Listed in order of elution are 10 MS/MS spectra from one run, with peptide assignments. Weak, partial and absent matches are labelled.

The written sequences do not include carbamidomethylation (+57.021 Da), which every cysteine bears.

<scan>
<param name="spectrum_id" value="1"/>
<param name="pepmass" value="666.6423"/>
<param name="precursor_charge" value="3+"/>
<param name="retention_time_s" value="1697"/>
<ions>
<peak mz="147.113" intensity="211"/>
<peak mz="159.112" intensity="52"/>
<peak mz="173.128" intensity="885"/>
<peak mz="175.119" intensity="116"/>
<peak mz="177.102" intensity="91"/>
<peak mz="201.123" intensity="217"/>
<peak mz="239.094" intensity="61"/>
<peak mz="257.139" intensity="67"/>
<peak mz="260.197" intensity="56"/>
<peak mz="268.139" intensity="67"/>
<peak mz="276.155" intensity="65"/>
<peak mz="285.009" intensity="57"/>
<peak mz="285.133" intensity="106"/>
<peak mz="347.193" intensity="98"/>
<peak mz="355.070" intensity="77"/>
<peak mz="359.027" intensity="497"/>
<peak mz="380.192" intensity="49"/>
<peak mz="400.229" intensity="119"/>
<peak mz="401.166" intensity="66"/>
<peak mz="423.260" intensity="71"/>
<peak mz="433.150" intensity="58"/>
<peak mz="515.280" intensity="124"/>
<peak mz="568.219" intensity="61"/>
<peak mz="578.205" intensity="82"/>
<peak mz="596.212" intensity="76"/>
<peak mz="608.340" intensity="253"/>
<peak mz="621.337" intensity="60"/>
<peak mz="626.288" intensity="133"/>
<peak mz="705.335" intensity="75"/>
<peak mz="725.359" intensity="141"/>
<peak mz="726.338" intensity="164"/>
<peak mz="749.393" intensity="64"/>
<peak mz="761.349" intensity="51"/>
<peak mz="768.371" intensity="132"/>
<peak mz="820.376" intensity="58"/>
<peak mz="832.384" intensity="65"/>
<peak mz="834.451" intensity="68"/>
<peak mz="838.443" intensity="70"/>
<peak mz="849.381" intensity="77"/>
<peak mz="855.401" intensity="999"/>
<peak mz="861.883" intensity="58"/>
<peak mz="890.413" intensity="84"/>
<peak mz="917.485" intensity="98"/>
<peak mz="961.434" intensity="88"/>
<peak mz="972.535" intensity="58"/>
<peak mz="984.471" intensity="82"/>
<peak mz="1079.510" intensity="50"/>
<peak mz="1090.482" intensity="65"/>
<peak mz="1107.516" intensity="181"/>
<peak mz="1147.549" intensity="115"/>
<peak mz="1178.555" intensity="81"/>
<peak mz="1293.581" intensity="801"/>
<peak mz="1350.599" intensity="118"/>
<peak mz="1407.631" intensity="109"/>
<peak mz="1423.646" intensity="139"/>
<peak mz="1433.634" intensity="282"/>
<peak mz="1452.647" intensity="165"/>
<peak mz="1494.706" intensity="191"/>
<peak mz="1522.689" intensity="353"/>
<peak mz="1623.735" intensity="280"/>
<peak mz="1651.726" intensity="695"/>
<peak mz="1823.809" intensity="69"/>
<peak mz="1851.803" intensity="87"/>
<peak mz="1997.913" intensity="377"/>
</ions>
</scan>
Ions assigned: 147.113 is y1, 276.155 is y2, 347.193 is y3, 705.335 is y7, 820.376 is y8, 268.139 is b2, 1107.516 is b9, 1178.555 is b10, 1293.581 is b11, 1350.599 is b12, 726.338 is b13^2, 1522.689 is b14, 1651.726 is b15, 861.883 is b16^2, 1851.803 is b17, 890.413 is b7-NH3, 961.434 is b8-NH3, 1090.482 is b9-NH3, 1433.634 is b13-H2O, 1623.735 is a15, 1823.809 is a17, 1997.913 is precursor, 401.166 is internal-AEAE
Sequence: [Gln->pyro-Glu]-QRPREEQAEADGTAEAEK
Assignment confidence: secure, 99%

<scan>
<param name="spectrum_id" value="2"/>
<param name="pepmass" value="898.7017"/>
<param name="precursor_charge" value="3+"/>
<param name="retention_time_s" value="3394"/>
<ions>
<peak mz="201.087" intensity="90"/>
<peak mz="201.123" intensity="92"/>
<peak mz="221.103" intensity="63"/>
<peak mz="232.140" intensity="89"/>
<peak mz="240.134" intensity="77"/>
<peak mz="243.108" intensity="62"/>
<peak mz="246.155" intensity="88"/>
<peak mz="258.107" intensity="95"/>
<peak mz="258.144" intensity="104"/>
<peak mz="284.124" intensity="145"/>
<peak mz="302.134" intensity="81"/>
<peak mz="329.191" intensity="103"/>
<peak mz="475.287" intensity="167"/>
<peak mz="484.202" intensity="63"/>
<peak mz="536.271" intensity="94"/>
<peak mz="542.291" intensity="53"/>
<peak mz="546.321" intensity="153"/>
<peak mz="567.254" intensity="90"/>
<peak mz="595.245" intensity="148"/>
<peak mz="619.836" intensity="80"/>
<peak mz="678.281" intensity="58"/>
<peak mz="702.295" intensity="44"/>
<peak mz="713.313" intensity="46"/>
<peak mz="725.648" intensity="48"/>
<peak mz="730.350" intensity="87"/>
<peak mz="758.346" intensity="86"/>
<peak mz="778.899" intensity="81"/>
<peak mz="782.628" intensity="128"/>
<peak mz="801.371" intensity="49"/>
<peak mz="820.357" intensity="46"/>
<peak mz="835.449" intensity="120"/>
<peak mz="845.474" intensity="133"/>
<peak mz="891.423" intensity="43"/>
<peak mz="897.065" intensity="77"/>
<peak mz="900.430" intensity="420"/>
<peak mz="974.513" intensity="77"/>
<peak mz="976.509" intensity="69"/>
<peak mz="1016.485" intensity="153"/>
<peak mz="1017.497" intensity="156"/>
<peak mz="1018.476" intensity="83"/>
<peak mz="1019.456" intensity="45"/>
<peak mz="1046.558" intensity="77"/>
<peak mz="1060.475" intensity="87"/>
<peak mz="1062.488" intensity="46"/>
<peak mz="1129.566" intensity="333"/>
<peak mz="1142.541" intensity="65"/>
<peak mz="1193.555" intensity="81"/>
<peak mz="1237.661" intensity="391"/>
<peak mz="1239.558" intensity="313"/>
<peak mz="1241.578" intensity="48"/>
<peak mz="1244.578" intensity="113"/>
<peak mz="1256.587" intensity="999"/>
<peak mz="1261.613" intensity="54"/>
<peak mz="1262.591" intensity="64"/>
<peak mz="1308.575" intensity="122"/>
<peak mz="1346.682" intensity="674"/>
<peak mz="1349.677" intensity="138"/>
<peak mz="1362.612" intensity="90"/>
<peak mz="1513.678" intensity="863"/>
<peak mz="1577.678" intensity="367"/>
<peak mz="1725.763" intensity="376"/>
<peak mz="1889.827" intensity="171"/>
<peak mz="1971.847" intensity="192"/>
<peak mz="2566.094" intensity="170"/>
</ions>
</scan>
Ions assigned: 232.140 is y2, 329.191 is y3, 1193.555 is y10, 1308.575 is y11, 1577.678 is y14, 258.107 is b3, 595.245 is b6, 891.423 is y7-NH3, 1062.488 is y9-NH3, 1244.578 is y11-CH4SO, 1513.678 is y14-CH4SO, 1725.763 is y16-CH4SO, 678.281 is b7-CH4SO, 567.254 is a6
Sequence: ADAAEHM[Oxidation]YPDGPDDNGNM[Oxidation]FERPGR
Assignment confidence: probable, 90%

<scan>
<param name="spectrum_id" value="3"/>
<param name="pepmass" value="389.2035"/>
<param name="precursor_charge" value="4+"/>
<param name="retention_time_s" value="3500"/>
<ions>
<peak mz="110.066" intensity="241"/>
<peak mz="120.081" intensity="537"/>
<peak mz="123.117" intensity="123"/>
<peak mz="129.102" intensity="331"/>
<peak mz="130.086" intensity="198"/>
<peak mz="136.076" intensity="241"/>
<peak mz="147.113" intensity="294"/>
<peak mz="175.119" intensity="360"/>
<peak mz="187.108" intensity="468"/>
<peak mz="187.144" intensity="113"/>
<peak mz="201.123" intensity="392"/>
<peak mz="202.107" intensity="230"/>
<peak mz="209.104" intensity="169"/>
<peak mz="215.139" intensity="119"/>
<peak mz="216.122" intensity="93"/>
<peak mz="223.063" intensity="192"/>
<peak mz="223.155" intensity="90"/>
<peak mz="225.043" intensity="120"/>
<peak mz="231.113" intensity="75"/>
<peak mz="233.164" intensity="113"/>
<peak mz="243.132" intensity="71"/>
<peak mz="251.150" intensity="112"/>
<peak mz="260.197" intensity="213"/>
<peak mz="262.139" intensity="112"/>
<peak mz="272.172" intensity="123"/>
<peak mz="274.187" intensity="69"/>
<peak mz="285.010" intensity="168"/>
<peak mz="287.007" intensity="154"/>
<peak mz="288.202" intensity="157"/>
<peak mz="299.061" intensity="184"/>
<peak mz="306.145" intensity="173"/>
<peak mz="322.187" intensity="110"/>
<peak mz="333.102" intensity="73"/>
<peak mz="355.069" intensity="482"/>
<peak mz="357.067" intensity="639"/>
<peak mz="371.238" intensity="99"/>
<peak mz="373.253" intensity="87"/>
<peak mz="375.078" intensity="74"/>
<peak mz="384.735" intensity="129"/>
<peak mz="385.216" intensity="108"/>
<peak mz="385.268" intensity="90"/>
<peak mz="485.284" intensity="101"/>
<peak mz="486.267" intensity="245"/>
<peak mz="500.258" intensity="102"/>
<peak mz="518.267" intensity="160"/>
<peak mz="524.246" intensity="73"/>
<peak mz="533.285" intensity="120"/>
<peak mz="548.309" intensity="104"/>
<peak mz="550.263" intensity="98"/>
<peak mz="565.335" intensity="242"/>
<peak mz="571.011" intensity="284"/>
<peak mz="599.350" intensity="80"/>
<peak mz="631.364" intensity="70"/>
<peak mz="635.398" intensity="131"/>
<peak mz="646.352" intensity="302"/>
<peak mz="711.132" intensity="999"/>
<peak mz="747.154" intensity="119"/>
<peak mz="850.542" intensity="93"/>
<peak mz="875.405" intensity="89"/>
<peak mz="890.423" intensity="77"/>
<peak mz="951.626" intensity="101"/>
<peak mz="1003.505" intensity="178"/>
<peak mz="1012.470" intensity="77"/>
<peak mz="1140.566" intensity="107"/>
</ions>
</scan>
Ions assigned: 147.113 is y1, 262.139 is y2, 646.352 is y5, 216.122 is y5^3, 890.423 is y7, 1003.505 is y8, 1140.566 is y9, 129.102 is y1-H2O, 130.086 is y1-NH3, 533.285 is b6-H2O
Sequence: AGTLAHLEDLRDDK
Assignment confidence: probable, 90%

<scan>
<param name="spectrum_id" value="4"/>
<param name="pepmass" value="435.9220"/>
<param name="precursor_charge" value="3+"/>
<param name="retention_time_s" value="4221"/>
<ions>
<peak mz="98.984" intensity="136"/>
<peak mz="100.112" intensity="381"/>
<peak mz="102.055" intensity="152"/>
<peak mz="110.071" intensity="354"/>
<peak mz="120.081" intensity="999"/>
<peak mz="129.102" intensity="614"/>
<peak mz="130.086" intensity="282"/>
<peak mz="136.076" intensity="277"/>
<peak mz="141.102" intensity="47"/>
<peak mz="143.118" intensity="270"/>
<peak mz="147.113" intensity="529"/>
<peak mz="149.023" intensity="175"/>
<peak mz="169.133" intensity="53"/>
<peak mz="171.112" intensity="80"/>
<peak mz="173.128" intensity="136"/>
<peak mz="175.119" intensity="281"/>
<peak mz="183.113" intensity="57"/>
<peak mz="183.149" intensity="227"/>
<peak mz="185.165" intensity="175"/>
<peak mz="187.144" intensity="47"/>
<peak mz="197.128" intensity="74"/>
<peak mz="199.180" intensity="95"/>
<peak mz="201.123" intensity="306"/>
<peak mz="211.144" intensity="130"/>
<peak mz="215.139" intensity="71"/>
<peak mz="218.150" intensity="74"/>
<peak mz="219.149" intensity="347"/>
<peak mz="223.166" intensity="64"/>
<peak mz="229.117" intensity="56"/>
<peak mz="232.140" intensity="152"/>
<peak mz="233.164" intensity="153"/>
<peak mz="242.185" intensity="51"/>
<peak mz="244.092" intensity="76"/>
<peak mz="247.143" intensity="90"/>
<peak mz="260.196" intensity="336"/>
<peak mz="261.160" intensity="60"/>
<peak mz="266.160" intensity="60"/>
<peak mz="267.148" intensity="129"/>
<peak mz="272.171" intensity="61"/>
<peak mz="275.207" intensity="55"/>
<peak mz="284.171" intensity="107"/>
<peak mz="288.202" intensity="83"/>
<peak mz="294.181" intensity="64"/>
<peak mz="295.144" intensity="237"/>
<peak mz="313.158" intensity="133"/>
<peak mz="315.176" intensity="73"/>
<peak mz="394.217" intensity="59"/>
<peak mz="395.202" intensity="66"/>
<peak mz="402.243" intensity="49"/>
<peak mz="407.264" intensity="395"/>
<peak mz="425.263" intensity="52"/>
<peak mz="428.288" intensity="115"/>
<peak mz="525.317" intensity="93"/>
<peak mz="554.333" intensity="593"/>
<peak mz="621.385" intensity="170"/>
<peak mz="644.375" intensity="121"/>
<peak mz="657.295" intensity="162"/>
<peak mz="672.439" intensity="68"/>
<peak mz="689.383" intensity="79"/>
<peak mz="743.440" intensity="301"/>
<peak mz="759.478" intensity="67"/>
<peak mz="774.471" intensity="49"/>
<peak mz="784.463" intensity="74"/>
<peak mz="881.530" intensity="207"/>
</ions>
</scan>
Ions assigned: 147.113 is y1, 284.171 is y2, 525.317 is y4, 211.144 is b2, 129.102 is y1-H2O, 130.086 is y1-NH3, 266.160 is y2-H2O, 267.148 is y2-NH3, 394.217 is y3-H2O, 395.202 is y3-NH3, 407.264 is b4-H2O, 183.149 is a2, 102.055 is E immonium, 110.071 is H immonium
Sequence: LPLTNELIQHK
Assignment confidence: probable, 90%

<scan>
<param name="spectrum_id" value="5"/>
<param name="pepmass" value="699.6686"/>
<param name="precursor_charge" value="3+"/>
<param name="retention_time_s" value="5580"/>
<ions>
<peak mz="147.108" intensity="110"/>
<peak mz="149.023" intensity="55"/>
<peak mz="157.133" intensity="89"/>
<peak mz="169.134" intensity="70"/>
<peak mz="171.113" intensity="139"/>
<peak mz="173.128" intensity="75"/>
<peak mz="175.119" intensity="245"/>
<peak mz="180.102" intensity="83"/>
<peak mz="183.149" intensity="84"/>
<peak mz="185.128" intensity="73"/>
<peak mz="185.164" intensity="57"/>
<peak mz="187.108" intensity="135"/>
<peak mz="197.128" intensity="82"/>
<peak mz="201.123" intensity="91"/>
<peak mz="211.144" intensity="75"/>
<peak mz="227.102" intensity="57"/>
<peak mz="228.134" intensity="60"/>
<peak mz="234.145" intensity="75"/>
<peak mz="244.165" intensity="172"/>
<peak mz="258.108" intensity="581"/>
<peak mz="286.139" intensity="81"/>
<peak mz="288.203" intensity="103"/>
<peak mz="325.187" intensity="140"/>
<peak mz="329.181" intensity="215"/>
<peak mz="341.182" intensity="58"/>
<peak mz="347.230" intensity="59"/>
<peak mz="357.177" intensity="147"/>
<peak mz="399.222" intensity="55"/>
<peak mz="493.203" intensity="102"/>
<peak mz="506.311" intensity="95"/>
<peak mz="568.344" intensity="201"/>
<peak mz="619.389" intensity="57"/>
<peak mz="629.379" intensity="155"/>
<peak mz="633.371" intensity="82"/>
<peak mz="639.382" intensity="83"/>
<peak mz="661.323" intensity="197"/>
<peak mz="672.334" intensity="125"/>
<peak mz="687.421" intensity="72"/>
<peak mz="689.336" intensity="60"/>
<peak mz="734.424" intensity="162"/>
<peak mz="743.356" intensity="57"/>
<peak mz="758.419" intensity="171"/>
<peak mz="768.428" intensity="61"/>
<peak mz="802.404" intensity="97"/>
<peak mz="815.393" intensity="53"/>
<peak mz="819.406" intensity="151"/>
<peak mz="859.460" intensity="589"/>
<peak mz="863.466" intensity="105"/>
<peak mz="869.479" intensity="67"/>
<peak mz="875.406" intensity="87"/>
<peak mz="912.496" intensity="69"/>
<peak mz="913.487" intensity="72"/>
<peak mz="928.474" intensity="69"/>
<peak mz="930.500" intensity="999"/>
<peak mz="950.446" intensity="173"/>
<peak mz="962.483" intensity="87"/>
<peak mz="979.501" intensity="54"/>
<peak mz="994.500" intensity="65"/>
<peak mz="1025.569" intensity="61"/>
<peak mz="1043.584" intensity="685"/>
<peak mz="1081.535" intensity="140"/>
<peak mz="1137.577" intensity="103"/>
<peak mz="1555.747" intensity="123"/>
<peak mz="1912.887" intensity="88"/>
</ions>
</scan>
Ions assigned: 175.119 is y1, 689.336 is y6, 802.404 is y7, 661.323 is y11^2, 1555.747 is y13, 1912.887 is y16, 185.128 is b2, 157.133 is a2
Sequence: AINNEAYYVEQIDRGEGR
Assignment confidence: probable, 90%
Likely also present: AADVLATENINIR/2 at m/z 700.38, with 258.108 is b3, 288.203 is y2, 357.177 is b4, 758.419 is y6, 859.460 is y7, 930.500 is y8, 1043.584 is y9

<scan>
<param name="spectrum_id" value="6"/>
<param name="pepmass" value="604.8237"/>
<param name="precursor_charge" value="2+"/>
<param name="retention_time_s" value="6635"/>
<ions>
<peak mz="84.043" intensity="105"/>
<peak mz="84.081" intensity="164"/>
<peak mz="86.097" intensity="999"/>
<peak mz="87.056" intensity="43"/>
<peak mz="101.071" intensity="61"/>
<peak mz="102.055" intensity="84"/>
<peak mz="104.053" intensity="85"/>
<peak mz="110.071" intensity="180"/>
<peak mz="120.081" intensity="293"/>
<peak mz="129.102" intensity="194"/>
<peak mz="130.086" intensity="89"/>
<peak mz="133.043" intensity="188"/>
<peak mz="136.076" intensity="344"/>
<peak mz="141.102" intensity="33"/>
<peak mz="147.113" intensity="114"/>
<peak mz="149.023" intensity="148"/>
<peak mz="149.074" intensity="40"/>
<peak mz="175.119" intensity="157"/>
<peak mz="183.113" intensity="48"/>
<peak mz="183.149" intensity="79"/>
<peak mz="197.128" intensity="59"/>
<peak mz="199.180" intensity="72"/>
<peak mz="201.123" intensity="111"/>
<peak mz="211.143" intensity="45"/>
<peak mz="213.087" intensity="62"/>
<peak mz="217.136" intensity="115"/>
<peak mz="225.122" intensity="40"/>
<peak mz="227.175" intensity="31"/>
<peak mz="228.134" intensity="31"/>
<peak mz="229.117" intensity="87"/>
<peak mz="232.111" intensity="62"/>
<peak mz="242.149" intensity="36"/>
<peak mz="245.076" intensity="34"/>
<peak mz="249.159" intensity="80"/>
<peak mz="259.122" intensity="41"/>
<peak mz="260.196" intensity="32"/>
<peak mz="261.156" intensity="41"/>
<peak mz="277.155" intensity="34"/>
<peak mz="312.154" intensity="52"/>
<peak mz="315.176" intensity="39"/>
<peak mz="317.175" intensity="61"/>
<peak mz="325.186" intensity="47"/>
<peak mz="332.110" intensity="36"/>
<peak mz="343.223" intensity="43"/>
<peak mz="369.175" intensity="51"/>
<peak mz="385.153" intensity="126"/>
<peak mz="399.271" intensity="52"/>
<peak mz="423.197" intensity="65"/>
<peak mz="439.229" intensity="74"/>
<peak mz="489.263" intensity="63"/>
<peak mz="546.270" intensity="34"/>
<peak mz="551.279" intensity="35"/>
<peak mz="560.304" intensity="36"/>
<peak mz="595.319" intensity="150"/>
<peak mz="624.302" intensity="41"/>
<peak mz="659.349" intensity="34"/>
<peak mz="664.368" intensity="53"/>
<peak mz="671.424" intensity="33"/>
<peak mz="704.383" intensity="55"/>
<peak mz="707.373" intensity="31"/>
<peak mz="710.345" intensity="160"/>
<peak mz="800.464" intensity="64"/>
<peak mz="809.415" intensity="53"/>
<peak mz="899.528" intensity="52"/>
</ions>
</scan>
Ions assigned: 147.113 is y1, 260.196 is y2, 704.383 is y6, 229.117 is b2, 129.102 is y1-H2O, 130.086 is y1-NH3, 201.123 is a2, 332.110 is internal-SDE, 84.043 is E-H2O immonium, 84.081 is K-NH3 immonium, 86.097 is L/I immonium, 102.055 is E immonium, 136.076 is Y immonium
Sequence: IDYILSDELK
Assignment confidence: probable, 90%
Likely also present: QLCVDGVTYR/2 at m/z 605.80, with 175.119 is y1, 242.149 is b2, 439.229 is y3, 595.319 is y5, 710.345 is y6, 809.415 is y7

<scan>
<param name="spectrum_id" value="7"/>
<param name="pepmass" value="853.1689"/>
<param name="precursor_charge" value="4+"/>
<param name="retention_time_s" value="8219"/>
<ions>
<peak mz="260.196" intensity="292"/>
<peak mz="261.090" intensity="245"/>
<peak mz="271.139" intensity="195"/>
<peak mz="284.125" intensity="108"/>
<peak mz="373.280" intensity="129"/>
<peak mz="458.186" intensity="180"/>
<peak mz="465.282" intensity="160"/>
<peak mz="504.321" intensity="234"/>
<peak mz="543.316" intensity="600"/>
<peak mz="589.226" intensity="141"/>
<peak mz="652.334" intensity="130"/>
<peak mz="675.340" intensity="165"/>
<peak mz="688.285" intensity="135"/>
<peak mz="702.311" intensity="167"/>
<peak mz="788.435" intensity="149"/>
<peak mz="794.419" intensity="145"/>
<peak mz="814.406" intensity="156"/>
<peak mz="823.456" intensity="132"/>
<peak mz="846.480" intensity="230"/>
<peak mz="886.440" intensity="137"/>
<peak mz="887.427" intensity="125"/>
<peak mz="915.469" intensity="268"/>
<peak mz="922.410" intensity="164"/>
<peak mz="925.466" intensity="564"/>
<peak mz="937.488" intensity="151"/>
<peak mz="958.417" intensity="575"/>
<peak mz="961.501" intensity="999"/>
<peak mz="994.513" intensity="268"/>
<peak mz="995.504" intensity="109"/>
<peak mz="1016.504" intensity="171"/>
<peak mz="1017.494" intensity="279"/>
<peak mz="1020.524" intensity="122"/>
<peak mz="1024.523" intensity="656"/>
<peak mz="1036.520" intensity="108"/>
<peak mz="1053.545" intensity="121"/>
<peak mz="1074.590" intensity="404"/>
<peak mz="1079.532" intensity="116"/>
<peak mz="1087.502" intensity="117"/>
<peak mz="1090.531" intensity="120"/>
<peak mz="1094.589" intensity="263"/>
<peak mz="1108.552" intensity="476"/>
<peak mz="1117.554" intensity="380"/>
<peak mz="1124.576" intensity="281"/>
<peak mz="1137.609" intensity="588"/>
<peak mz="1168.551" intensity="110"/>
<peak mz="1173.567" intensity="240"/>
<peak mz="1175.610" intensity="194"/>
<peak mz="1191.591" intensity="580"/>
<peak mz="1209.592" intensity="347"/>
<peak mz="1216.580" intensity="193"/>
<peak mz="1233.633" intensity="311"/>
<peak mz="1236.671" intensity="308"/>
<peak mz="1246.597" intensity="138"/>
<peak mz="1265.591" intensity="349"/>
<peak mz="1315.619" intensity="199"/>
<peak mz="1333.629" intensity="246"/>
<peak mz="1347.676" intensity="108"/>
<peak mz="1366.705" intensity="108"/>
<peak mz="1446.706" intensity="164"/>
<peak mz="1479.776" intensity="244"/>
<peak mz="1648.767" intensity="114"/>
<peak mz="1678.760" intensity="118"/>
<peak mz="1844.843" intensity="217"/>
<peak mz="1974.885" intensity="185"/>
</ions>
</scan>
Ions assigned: 260.196 is y2, 543.316 is y5, 794.419 is y7, 925.466 is y8, 1024.523 is y9, 1137.609 is y10, 1236.671 is y11, 271.139 is b3, 958.417 is b10, 922.410 is b18^2, 1974.885 is b19, 1087.502 is b21^2, 1678.760 is b17-H2O, 284.125 is internal-PGE, 652.334 is internal-PPKEAE
Sequence: GNVAGDSKNDPPKEAESFMAQVIVMNHPGEIK
Assignment confidence: probable, 90%

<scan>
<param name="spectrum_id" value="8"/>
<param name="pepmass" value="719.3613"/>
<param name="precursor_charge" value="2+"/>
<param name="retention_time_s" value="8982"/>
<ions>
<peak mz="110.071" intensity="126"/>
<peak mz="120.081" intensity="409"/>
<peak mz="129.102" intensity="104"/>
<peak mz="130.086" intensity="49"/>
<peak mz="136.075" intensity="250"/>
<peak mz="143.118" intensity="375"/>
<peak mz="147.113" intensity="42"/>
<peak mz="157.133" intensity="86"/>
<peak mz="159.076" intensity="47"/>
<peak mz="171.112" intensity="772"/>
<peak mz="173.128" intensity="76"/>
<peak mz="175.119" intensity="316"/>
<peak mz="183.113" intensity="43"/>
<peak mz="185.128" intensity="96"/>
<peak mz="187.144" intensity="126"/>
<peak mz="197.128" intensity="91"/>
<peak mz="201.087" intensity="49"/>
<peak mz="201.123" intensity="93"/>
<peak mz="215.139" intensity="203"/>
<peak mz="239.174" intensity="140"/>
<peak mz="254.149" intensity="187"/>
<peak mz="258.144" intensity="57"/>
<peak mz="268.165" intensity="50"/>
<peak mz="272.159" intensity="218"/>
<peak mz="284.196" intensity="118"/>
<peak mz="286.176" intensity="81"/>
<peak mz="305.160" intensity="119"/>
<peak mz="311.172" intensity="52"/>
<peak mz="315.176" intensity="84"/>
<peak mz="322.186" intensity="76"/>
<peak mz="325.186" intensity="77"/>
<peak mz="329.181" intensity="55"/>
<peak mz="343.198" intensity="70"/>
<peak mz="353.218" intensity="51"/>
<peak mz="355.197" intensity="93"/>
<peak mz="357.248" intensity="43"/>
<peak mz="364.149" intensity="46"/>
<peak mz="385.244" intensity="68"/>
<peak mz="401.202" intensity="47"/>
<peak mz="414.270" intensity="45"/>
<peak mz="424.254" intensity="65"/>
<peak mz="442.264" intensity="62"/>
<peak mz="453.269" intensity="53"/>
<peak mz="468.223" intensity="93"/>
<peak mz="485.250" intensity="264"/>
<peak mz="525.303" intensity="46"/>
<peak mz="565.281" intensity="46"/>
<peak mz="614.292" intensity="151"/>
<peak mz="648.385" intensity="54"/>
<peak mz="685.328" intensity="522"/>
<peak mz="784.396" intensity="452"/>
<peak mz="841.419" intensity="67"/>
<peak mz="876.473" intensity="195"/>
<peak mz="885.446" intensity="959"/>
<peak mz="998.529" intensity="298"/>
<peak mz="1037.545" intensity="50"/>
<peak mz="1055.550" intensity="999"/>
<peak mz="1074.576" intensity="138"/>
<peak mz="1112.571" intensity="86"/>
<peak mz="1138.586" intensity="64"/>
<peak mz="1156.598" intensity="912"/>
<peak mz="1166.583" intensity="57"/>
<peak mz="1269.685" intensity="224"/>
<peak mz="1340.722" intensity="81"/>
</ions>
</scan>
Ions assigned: 175.119 is y1, 648.385 is y6, 876.473 is y8, 1074.576 is y10, 364.149 is b3, 120.081 is F immonium
Sequence: DTFPTPMVAFGVR
Assignment confidence: probable, 90%

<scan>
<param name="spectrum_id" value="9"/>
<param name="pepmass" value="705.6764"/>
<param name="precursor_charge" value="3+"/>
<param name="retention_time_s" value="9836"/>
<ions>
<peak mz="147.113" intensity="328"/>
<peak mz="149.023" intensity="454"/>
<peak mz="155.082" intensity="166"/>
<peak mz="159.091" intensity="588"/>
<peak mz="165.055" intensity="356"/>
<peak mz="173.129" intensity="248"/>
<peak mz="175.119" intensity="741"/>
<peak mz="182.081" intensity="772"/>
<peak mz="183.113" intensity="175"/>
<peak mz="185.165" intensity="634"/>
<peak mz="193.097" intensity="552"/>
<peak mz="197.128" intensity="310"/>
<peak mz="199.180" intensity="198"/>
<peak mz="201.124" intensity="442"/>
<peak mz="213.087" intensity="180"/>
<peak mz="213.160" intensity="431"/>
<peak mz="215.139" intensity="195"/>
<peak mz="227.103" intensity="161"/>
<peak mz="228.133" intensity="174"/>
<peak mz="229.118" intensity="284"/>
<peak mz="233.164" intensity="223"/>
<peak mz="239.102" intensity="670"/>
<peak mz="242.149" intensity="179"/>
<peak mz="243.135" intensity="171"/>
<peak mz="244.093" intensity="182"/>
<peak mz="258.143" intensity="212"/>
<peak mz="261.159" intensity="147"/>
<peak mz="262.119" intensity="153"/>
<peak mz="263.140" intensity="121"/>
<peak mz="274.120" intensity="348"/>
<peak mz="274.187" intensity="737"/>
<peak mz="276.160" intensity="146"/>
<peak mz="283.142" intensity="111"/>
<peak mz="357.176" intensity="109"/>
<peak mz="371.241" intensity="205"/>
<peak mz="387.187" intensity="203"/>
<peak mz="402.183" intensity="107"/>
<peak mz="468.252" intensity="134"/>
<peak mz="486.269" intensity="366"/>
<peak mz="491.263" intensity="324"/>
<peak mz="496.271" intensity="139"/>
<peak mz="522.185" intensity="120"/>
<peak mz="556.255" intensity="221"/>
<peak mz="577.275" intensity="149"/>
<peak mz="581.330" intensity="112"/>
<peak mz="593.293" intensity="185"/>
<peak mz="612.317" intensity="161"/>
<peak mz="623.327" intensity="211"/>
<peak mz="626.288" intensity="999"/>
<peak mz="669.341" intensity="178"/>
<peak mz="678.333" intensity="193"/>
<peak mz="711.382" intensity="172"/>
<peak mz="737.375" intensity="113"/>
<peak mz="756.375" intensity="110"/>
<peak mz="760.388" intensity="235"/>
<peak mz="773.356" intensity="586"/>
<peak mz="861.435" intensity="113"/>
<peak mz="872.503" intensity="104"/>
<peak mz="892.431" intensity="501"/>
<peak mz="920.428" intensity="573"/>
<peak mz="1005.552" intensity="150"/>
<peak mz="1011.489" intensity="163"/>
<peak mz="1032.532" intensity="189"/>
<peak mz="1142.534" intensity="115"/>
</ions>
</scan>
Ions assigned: 147.113 is y1, 276.160 is y2, 872.503 is y7, 1032.532 is y8, 626.288 is b6, 773.356 is b7, 387.187 is b7^2, 920.428 is b8, 258.143 is y2-H2O, 892.431 is a8
Sequence: RGEAPDFFYCLQLLEEK
Assignment confidence: probable, 90%

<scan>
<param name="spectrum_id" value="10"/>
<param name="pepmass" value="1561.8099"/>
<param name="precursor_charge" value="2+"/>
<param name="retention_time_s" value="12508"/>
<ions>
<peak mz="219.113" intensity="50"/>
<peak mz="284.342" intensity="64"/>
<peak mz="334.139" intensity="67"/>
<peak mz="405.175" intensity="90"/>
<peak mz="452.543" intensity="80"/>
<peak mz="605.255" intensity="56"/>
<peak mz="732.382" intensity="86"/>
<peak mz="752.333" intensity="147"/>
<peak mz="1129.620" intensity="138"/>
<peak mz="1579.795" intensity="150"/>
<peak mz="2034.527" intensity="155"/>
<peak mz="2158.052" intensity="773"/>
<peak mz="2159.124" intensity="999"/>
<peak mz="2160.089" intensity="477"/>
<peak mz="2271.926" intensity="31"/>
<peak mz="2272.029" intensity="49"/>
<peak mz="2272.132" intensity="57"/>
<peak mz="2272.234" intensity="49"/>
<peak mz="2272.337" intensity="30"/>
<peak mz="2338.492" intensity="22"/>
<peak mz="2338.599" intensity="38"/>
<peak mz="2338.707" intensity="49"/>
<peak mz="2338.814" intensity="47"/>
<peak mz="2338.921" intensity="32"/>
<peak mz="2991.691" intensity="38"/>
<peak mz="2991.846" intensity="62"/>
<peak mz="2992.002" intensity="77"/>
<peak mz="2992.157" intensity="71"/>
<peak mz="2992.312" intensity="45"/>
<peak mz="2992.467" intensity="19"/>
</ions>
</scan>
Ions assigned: 1129.620 is y10, 2159.124 is y20, 2272.234 is y21, 219.113 is b2, 405.175 is b4, 752.333 is b7, 2160.089 is b21-H2O, 334.139 is internal-FAD
Sequence: AFADAFEVIPYTLAENAGLSPVQTVTELR
Assignment confidence: uncertain, 60%

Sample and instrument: Derived from Schistosoma mansoni. The study maps the proteins of the esophagus and gut of adult Schistosoma mansoni to find vaccine candidates targeted by protective immunity. Dissected esophageal fragments and male heads were compared by shotgun proteomics with the posterior third of the male body, used as a reference proteome for relative quantification. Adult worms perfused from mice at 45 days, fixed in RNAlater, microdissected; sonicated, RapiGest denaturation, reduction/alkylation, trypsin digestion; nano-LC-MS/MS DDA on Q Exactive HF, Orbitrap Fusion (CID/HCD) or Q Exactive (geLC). Digestion enzyme: trypsin.